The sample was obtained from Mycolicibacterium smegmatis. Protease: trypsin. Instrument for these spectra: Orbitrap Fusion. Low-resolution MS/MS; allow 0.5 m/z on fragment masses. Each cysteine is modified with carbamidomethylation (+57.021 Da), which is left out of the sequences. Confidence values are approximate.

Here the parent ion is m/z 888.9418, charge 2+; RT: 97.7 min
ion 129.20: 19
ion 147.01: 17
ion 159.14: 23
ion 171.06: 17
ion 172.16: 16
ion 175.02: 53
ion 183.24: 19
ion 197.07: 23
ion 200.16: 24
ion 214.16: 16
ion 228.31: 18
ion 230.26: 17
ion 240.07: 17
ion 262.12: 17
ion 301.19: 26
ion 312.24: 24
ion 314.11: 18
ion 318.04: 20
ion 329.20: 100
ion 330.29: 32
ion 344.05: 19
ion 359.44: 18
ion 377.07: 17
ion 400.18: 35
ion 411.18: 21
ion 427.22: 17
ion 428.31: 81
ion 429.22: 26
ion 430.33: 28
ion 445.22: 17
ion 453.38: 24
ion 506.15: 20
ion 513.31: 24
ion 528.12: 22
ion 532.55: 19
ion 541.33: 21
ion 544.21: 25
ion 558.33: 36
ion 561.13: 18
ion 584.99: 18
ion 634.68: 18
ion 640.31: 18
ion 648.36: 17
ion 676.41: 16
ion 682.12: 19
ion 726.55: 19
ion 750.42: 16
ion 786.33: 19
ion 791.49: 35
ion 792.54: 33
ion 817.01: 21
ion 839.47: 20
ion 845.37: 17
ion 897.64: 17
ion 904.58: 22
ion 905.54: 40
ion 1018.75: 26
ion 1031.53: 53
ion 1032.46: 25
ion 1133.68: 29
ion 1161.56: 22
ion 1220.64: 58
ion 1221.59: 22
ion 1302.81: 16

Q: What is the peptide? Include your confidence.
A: TNDNLSDLIFTDVPGR
How sure: very high

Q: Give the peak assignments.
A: 175.02: y1+ | 214.16: y2-H2O+ | 312.24: y3-NH3+ | 314.11: b3-NH3+ | 329.20: y3+ | 427.22: b4-H2O+ | 428.31: y4+ | 429.22: y4+ M+1 | 445.22: b4+ | 541.33: b5-NH3+ | 558.33: b5+ | 791.49: y7+ | 904.58: y8+ | 1133.68: b10+